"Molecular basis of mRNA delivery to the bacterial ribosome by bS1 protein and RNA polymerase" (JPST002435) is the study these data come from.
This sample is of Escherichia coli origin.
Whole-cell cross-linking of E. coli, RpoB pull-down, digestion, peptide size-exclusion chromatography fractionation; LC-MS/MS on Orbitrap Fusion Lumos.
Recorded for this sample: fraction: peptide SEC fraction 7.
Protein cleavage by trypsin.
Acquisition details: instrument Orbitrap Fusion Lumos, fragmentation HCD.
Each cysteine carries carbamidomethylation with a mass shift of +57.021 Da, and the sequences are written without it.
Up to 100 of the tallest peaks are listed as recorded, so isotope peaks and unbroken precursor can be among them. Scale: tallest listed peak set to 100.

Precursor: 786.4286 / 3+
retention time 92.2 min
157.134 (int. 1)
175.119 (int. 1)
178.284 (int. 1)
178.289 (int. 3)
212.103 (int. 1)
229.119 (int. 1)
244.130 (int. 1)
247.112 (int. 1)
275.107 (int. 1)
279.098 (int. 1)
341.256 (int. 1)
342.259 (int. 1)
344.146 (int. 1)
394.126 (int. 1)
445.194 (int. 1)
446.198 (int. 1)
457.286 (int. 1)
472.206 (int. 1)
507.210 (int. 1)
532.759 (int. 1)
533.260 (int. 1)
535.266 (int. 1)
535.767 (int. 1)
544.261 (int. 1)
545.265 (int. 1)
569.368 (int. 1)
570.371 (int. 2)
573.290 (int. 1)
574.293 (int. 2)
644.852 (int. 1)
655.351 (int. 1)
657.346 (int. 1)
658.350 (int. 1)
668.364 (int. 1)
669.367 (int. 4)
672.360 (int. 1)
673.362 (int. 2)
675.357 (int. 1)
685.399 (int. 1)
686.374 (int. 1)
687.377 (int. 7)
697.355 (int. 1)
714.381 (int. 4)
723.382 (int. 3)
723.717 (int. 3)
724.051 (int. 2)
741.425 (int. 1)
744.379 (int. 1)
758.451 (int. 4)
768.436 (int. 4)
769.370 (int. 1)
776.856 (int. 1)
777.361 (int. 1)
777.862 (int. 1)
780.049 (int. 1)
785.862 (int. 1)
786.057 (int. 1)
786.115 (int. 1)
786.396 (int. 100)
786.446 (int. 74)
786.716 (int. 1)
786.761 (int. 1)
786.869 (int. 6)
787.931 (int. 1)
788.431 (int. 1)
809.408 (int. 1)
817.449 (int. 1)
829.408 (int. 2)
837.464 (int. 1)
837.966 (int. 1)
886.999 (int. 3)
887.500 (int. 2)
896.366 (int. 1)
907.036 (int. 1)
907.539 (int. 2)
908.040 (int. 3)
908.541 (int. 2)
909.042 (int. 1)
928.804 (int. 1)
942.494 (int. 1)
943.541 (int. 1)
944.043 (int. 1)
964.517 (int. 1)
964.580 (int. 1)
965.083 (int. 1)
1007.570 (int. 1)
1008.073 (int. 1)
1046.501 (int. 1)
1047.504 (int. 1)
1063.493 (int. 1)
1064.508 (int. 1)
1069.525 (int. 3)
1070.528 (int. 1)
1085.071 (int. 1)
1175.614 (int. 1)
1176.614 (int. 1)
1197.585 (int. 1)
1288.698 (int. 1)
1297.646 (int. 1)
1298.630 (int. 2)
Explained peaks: 175.119 [y1], 344.146 [b3], 472.206 [b4], 837.464 [y16(2+)], 837.966 [y16(2+) iso1], 886.999 [y17(2+)], 887.500 [y17(2+) iso1], 943.541 [y18(2+)], 944.043 [y18(2+) iso1], 1007.570 [y19(2+)], 1008.073 [y19(2+) iso1]
First choice: DDLQIVVATVAFGMGINKPNVR (confidence 0.90)
Chemical formula: C104H173N29O31S
Monoisotopic mass: 2356.2573 Da
Share of listed intensity explained: 4%
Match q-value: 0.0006
Protein: ATP-dependent DNA helicase RecQ (recQ, P15043)
Position in protein: 285-306
Taxon: Escherichia coli
Order not fixed by the main ion series: D1-L3, V7-V21